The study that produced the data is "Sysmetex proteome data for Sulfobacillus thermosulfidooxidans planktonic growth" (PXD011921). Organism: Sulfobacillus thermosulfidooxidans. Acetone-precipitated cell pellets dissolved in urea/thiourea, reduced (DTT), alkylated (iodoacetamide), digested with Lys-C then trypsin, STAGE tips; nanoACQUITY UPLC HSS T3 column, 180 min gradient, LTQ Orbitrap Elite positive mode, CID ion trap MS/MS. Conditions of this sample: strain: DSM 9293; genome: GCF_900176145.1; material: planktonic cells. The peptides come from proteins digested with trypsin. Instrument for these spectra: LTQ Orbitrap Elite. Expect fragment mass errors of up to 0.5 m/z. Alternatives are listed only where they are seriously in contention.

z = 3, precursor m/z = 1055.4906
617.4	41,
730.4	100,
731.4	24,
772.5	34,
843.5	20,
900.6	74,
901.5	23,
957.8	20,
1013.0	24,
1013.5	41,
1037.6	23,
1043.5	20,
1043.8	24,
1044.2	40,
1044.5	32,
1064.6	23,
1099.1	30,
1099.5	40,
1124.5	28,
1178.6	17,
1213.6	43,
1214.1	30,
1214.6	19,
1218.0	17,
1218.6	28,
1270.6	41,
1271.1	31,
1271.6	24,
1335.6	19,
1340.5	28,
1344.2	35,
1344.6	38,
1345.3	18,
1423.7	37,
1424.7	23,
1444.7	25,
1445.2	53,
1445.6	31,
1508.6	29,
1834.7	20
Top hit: FESNFNTQATNRN(+0.98)TDGSTDYGILQINSR
ID confidence: 0.50
Close rivals: FESNFNTQATN(+0.98)RNTDGSTDYGILQINSR (prob. 0.30)
The peaks do not settle the modification site.
Ions assigned for the leading candidate: y5 (617.4), y6 (730.4), y7 (843.5), y8 (900.6), y10 (1178.6), y13 (1423.7), y18(2+) (1013.0), y20(2+) (1099.1), y22(2+) (1213.6), y23(2+) (1270.6), y24(2+) (1344.6), y26(2+) (1445.2), b22(2+) (1218.0), b13-NH3 (1508.6), y6 iso1 (731.4), y8 iso1 (901.5), y13 iso1 (1424.7)